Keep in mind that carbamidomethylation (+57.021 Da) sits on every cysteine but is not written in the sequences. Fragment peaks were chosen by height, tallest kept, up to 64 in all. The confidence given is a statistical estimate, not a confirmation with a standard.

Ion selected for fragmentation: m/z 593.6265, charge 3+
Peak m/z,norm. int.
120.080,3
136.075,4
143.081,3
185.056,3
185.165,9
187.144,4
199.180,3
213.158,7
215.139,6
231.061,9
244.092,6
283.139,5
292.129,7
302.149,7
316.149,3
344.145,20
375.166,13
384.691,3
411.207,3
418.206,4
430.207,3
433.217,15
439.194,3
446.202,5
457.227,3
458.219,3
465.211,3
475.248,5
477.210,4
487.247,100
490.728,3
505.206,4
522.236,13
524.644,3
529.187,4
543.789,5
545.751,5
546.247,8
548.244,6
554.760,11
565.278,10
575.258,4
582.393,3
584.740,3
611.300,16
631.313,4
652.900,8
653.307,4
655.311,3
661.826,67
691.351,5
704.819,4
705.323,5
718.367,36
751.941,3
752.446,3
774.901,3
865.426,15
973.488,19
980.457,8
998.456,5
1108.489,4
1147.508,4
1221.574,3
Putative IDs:
* DDIITIQDPHNVENR | almost certain, 99%
PTMs: none
Calculated monoisotopic mass: 1777.8595 Da
Precursor error: -1.0 ppm
Intensity explained: 45%
Bond coverage: 10 of 14
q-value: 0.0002
Order not fixed by the main ion series: N11-V12, E13-R15
Assigned peaks: y11++ = 661.83, y12++ = 718.37, b3+ = 344.15, y10++ = 611.30, y7+ = 865.43, y7++ = 433.22, y9++ = 554.76, b2+ = 231.06, y8+ = 980.46, y9-NH3++ = 546.25, internal IT = 215.14, internal QD = 244.09, y9-H2O++ = 545.75, y11-NH3++ = 653.31, internal IT-CO = 187.14, y3+ = 418.21, y5+ = 631.31, y13++ = 774.90, a3+ = 316.15, b4+ = 457.23, y6++ = 384.69, y8++ = 490.73

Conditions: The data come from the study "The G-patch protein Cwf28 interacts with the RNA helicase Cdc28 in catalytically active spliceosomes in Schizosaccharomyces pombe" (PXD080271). Organism: Schizosaccharomyces pombe. Sample conditions: strain: h- cwf28-TAP::KanMX4; genotype: Cwf28 C-terminally TAP-tagged; material: tandem affinity purification eluate from cells; treatment: bait: Cwf28-TAP; medium: YE + 5S, 32 °C; extract: tandem affinity purification, tryptic digest. Proteins were subjected to digestion with trypsin. For these measurements the instrument was LTQ Orbitrap Elite and fragmentation was done by HCD.